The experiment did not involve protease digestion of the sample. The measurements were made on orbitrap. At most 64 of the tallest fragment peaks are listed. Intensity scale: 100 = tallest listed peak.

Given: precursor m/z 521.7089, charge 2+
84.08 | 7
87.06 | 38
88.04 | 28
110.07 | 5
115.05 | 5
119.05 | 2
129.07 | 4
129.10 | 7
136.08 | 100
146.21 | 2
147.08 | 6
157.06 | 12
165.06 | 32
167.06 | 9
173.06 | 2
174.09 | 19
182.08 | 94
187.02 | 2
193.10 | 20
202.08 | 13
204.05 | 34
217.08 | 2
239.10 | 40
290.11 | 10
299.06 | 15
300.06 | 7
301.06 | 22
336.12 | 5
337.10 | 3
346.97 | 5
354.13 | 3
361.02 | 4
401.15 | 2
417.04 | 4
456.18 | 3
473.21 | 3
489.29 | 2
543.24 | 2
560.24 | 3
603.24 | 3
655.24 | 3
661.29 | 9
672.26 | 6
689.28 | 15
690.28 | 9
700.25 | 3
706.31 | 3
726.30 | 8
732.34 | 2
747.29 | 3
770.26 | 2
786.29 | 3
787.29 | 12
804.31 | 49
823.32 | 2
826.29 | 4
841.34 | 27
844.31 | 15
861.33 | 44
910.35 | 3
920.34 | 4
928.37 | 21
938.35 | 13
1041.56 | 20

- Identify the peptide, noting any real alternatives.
  NSDRSEDGY (prob. 99%)

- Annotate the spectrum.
  182.08 -> y1 +Y; 239.10 -> y2 +G; 354.13 -> y3 +D; 726.30 -> y6 +RSE; 841.34 -> y7 +D; 928.37 -> y8 +S; 202.08 -> b2 +NS; 473.21 -> b4 +DR; 560.24 -> b5 +S; 689.28 -> b6 +E; 804.31 -> b7 +D; 861.33 -> b8 +G; 336.12 -> y3-18; 823.32 -> y7-18; 910.35 -> y8-18; 456.18 -> b4-17; 672.26 -> b6-17; 787.29 -> b7-17; 844.31 -> b8-17; 87.06 -> a1; 174.09 -> a2; 661.29 -> a6; 173.06 -> int. DG; 217.08 -> int. SE; 88.04 -> imm D; 136.08 -> imm Y

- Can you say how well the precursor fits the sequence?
  Theory gives m/z 521.7072; the error is then +3.2 ppm.

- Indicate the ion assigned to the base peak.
  The peak at m/z 136.08 is the ion imm Y, which here means the immonium ion of tyrosine.

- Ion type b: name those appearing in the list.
  b2, b4, b5, b6, b7 and b8.

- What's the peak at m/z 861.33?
  Identity of m/z 861.33: b8 - the first 8 residues (NSDRSEDG), charge 1+.